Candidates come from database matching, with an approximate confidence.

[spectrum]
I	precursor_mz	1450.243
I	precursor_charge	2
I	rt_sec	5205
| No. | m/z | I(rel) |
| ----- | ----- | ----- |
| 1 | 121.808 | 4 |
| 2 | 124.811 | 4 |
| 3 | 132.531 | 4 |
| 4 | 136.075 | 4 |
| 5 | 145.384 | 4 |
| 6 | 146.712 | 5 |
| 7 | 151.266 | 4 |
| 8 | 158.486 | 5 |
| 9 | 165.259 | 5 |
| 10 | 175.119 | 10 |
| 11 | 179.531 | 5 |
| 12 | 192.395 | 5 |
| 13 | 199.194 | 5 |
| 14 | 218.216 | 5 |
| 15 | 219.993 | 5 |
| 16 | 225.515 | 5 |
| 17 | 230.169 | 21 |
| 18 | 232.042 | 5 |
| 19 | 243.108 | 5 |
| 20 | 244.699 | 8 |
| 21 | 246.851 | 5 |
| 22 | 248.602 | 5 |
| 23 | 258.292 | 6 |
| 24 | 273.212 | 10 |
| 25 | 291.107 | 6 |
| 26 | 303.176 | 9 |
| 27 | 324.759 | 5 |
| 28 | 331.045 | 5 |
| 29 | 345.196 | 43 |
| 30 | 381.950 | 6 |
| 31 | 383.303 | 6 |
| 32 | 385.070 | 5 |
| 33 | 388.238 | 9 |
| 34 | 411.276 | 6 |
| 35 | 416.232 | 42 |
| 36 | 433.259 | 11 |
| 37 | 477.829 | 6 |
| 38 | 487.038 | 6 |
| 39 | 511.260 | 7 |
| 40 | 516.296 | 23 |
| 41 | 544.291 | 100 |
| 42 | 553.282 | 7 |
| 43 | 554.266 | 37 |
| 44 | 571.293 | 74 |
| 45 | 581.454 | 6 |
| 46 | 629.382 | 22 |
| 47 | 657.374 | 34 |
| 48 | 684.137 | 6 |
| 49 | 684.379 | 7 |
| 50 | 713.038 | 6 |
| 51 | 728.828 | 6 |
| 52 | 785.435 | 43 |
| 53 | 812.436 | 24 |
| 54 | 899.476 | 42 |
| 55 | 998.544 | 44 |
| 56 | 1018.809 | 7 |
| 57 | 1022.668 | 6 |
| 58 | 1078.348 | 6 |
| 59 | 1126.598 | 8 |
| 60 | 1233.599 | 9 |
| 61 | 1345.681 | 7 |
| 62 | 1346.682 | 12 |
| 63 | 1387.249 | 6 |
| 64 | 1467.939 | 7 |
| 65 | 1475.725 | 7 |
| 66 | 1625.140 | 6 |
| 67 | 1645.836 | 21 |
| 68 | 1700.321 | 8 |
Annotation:
mz,ion
175.119,y1
303.176,y2
571.293,y5
684.379,y6
812.436,y7
1345.681,y12
345.196,b1
416.232,b2
544.291,b3
657.374,b4
785.435,b5
899.476,b6
998.544,b7
1126.598,b8
554.266,y5-17
388.238,a2
516.296,a3
629.382,a4
243.108,int. QN
136.075,imm. Y
230.169,tag ion
Best candidate: (+229.16)-DAQIQNVQEGIELGAYEQIPGNQR (confidence 0.99)
Modified residues: a TMT 6/10/11-plex tag on the N-terminus | Theoretical neutral mass: 2898.4675 Da | Backbone bonds with an ion: 14 of 23 | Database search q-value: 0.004 | Protein's organism: Drosophila melanogaster | Order not fixed by the main ion series: E9-E12, L13-E17, P20-N22

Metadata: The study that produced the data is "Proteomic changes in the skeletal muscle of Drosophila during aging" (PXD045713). Species sampled: Drosophila melanogaster. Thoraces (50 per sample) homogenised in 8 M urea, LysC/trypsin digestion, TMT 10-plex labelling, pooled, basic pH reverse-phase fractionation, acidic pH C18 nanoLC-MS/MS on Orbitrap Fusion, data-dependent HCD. Sample details: run type: fraction series; strain: w1118; material: thorax (skeletal muscle), male; mixed conditions: age 1 week and 8 weeks; fraction: 3. The digestion used trypsin. Note that the data were acquired on Orbitrap Fusion with HCD fragmentation.